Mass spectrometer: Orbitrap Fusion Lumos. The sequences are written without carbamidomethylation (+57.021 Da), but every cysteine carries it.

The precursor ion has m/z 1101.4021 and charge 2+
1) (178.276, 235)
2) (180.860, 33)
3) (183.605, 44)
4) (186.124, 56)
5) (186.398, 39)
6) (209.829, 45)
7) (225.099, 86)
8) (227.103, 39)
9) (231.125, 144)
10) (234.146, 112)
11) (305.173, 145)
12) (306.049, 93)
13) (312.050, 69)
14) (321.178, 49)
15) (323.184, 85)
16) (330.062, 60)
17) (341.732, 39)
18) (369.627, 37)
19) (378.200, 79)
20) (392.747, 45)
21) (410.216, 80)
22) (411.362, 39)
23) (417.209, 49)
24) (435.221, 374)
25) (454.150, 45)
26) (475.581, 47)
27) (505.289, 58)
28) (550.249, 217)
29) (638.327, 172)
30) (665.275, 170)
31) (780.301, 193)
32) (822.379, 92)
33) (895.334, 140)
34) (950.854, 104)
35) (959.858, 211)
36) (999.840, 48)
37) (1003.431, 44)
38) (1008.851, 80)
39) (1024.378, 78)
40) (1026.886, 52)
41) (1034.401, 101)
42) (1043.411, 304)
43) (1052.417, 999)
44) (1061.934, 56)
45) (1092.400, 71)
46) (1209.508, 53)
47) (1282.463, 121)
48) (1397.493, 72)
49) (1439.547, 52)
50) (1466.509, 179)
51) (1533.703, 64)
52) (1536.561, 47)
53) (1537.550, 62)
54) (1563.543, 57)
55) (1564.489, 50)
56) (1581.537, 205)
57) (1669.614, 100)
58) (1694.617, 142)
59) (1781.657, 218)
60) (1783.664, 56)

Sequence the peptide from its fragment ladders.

The precursor appears at m/z 1101.4021 with charge 2+; its neutral mass is 2200.790 Da.

y ions: C-terminus first, starting mass water plus a proton (19.018):
y2 234.146: +215.128 = a gap (could be K + S, in either order)
y3 321.178: +87.032 = S
y4 378.200: +57.022 = G
y5 435.221: +57.021 = G
y6 550.249: +115.028 = D
y7 665.275: +115.026 = D
y8 780.301: +115.026 = D
y9 895.334: +115.033 = D
y10 1024.378: +129.044 = E
y12 1282.463: +258.085 = possibly E + E
y13 1397.493: +115.030 = D
y14 1564.489: +166.996 = S(+79.97)
Intact peptide (MH+) less the final y ion: 637.31 = a gap, not read here

b series, read from the N-terminus, beginning at a proton (1.007):
b2 186.124: +185.117 = a gap (could be G + K, in either order)
b3 323.184: +137.060 = H
b4 410.216: +87.032 = S
b6 638.327: +228.111 = a gap (could be D + L/I, or E + V, or M + P, in either order)
b 1537.550: +899.223 = a gap, not read here

These singly charged ions give only part of the sequence: [185.117 Da]HS[228.111 Da]S(ph)D[258.085 Da]EDDDDGGS[215.128 Da].

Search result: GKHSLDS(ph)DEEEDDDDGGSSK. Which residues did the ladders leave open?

185.117: GK, 185.116 by calculation
228.111: LD, 228.111 by calculation
258.085: EE, 258.085 by calculation
215.128: SK, 215.127 by calculation
Calculated mass 2200.792 Da; observed 2200.790 Da.

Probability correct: 99%
Ions assigned:
- 186.12: b2
- 225.10: int HS
- 234.15: y2
- 305.17: b3-H2O
- 321.18: y3
- 323.18: b3
- 378.20: y4
- 410.22: b4
- 417.21: y5-H2O
- 435.22: y5
- 505.29: b5-H2O
- 550.25: y6
- 638.33: b6
- 665.28: y7
- 780.30: y8
- 822.38: b8-H3PO4
- 895.33: y9
- 959.86: y18-H3PO4²⁺
- 999.84: y18-H2O²⁺
- 1008.85: y18²⁺
- 1024.38: y10
- 1052.42: p-H3PO4²⁺
- 1092.40: p-H2O²⁺
- 1209.51: b11-H3PO4
- 1282.46: y12
- 1397.49: y13
- 1466.51: y14-H3PO4
- 1537.55: b13
- 1564.49: y14
- 1581.54: y15-H3PO4
- 1669.61: b15-H3PO4
- 1694.62: y16-H3PO4
- 1781.66: y17-H3PO4
- 1783.66: b17-H3PO4